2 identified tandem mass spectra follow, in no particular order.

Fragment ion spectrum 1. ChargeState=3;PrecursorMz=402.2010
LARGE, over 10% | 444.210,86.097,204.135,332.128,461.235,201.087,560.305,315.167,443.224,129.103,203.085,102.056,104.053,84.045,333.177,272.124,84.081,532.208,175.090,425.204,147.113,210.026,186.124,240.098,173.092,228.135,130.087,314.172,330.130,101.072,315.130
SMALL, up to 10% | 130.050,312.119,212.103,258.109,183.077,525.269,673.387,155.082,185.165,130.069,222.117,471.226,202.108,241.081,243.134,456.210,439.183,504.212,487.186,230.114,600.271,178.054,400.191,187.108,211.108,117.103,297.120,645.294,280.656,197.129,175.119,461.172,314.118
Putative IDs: {"MAEAELVQEGK": 0.99}
Fragment assignments:
444.210: y4-NH3
86.097: imm L/I
204.135: y2
332.128: b3
461.235: y4
201.087: internal-AE
560.305: y5
315.167: y3-H2O
443.224: y4-H2O
129.103: y1-H2O
203.085: b2
102.056: imm E
104.053: imm M
84.045: imm E-H2O
333.177: y3
272.124: internal-AEA
84.081: imm K-NH3
532.208: b5
175.090: a2
147.113: y1
186.124: y2-H2O
240.098: internal-QE-H2O
173.092: internal-AE-CO
228.135: internal-VQ
130.087: y1-NH3
314.172: internal-AEL
330.130: internal-EAE
101.072: imm Q
315.130: internal-QEG
312.119: internal-EAE-H2O
258.109: internal-QE
183.077: internal-AE-H2O
673.387: y6
222.117: y4-H2O++
243.134: internal-EL
504.212: a5
230.114: internal-QE-CO
187.108: y2-NH3
297.120: internal-QEG-H2O
645.294: b6
280.656: y5++
314.118: b3-H2O

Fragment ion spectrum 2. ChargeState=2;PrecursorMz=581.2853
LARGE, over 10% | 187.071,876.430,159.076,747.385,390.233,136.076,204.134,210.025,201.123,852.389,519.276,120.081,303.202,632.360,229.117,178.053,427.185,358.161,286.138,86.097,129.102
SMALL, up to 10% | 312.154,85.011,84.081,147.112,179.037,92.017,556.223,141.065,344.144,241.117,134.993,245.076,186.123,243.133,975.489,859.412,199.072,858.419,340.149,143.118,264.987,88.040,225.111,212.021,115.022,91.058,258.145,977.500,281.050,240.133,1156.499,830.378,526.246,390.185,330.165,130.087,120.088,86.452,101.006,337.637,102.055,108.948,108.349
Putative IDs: {"DAVEDLESVGK": 0.99}
Fragment assignments:
187.071: b2
876.430: y8
159.076: a2
747.385: y7
390.233: y4
204.134: y2
201.123: internal-VE-CO
519.276: y5
303.202: y3
632.360: y6
229.117: internal-VE
358.161: internal-EDL
286.138: b3
86.097: imm L/I
129.102: y1-H2O
312.154: internal-LES-H2O
84.081: imm K-NH3
147.112: y1
344.144: internal-VED
245.076: internal-ED
186.123: y2-H2O
243.133: internal-LE
975.489: y9
858.419: y8-H2O
340.149: internal-EDL-H2O
88.040: a1
258.145: a3
330.165: internal-LES
130.087: y1-NH3
102.055: imm E

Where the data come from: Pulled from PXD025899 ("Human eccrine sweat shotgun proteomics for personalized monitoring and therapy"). The sample was prepared from Homo sapiens. Proteins were digested with trypsin. The experiment used Q Exactive Plus as its mass spectrometer. Processing: isotope clusters collapsed and converted to charge 1; other peaks left as measured.